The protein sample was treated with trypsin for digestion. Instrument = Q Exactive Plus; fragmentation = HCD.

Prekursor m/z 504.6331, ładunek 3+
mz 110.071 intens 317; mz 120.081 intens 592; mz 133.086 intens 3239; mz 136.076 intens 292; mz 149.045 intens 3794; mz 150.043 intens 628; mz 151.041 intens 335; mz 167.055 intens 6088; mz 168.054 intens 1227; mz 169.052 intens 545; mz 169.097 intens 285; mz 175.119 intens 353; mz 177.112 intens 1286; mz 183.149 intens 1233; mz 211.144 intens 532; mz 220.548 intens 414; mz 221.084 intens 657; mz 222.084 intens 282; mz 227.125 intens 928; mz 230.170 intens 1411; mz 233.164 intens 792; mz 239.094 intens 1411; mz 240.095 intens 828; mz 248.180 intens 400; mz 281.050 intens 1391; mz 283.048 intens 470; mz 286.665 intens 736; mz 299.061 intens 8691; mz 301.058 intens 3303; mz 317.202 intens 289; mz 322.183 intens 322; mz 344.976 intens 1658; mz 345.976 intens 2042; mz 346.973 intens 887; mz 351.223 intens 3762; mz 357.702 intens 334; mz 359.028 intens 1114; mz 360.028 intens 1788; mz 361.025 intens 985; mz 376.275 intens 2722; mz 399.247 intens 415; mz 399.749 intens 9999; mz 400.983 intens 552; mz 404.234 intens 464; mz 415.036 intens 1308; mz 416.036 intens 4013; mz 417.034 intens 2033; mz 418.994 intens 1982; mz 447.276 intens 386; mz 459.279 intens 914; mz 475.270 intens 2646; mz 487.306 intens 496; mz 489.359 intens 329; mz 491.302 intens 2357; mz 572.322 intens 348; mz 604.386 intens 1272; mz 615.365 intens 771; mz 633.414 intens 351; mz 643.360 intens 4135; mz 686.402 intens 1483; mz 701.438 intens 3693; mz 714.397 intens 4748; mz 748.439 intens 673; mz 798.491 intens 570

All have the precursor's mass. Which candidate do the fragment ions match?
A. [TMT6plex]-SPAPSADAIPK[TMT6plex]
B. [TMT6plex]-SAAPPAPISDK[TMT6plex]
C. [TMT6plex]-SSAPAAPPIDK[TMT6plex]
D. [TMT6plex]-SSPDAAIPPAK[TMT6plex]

Choice C ([TMT6plex]-SSAPAAPPIDK[TMT6plex]).

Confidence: very strong, 99%
Peak labels: 230.170 -> cleaved tag, 317.202 -> b1, 351.223 -> y4 2+, 376.275 -> y1, 399.749 -> y5 2+, 404.234 -> b2, 447.276 -> a3, 475.270 -> b3, 491.302 -> y2, 572.322 -> b4, 604.386 -> y3, 615.365 -> a5, 643.360 -> b5, 686.402 -> a6, 701.438 -> y4, 714.397 -> b6, 798.491 -> y5